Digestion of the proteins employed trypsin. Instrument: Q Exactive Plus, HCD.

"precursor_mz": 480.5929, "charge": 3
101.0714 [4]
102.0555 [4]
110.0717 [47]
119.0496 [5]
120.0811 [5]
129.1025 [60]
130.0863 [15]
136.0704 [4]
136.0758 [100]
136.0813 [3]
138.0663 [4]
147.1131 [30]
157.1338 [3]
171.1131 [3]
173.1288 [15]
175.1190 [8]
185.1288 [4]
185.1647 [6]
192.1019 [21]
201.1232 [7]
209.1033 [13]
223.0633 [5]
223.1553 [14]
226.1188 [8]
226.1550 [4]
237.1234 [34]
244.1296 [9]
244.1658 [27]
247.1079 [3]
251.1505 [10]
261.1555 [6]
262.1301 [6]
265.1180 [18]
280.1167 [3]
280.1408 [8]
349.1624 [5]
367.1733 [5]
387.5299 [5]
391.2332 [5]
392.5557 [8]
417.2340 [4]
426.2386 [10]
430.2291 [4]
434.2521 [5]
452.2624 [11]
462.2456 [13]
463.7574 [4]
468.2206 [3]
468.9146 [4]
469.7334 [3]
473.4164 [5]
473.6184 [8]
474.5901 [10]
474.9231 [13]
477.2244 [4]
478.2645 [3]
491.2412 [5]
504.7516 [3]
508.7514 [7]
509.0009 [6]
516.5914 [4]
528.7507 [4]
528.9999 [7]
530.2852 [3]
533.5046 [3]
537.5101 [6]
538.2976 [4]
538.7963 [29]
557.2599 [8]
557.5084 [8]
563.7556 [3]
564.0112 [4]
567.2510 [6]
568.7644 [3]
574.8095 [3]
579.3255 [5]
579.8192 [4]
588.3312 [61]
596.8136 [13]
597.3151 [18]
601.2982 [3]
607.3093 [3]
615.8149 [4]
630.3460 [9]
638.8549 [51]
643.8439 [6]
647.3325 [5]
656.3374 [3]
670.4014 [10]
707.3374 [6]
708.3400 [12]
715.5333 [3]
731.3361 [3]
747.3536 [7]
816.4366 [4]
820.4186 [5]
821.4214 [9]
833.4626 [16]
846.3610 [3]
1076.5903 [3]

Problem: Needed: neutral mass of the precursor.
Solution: The calculation (m/z − 1.00728) × 3 returns 1438.757 Da.

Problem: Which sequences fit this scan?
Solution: YTVDKYGRPVNK
Assignment confidence: 99%

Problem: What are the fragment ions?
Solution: 136.0758 Y immonium; 588.3312 y10²⁺; 129.1025 y1-H2O; 638.8549 y11²⁺; 237.1234 a2; 147.1131 y1; 538.7963 y9²⁺; 265.1180 b2; 833.4626 y7; 130.0863 y1-NH3; 173.1288 internal-TV-CO; 474.9231 precursor-H2O³⁺ isotope; 426.2386 y11³⁺; 670.4014 y6; 474.5901 precursor-H2O³⁺; 630.3460 y11-NH3²⁺; 244.1296 y2-NH3; 392.5557 y10³⁺; 201.1232 internal-TV; 261.1555 y2; 647.3325 b11²⁺; 579.3255 y10-H2O²⁺; 417.2340 y7²⁺; 579.8192 y10-NH3²⁺; 816.4366 y7-NH3; 247.1079 b2-H2O; 1076.5903 y9; 607.3093 b5; 530.2852 y9-NH3²⁺